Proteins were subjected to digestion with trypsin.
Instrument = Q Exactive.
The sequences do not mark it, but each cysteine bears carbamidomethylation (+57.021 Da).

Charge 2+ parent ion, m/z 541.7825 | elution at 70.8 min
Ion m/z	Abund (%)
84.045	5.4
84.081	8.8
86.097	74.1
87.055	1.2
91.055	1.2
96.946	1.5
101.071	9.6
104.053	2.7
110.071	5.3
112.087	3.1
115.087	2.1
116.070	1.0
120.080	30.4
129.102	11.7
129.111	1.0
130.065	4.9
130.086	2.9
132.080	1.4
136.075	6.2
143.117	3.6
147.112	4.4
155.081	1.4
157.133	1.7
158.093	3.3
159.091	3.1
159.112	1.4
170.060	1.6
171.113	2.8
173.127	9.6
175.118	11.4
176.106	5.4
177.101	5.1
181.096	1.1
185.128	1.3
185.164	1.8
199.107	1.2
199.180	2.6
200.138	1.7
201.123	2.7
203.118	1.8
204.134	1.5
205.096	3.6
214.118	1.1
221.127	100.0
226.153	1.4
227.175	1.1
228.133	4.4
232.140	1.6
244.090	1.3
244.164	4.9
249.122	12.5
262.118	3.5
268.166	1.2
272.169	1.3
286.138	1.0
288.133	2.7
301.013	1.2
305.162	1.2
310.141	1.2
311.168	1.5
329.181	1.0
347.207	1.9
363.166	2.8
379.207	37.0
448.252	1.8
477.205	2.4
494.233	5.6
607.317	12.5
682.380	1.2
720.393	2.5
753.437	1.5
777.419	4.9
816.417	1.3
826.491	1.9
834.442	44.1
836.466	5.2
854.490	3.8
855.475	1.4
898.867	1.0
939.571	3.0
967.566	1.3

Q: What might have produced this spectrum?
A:
  TFGGIIN(deam)GFR (high)

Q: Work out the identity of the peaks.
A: 86.097 L/I immonium; 112.087 R-NH3 immonium; 120.080 F immonium; 143.117 internal GI-CO; 158.093 y1-NH3; 171.113 internal GI; 175.118 y1; 177.101 internal FG-CO; 199.180 internal II-CO; 205.096 internal FG; 221.127 a2; 227.175 internal II; 228.133 internal GGI; 249.122 b2; 262.118 internal FGG; 286.138 internal IN(deam)G; 288.133 b3-H2O; 305.162 y2-NH3; 363.166 b4; 379.207 y3; 477.205 y4-NH3; 494.233 y4; 607.317 y5; 720.393 y6; 777.419 y7; 834.442 y8

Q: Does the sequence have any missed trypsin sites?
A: No missed sites.

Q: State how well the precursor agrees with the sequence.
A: With a calculated m/z of 541.7851, the error comes to -4.8 ppm.

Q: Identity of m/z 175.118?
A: mz=175.118; ion=y1; description=the last residue (R), charge 1+

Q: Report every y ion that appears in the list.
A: y1, y3, y4, y5, y6, y7 and y8.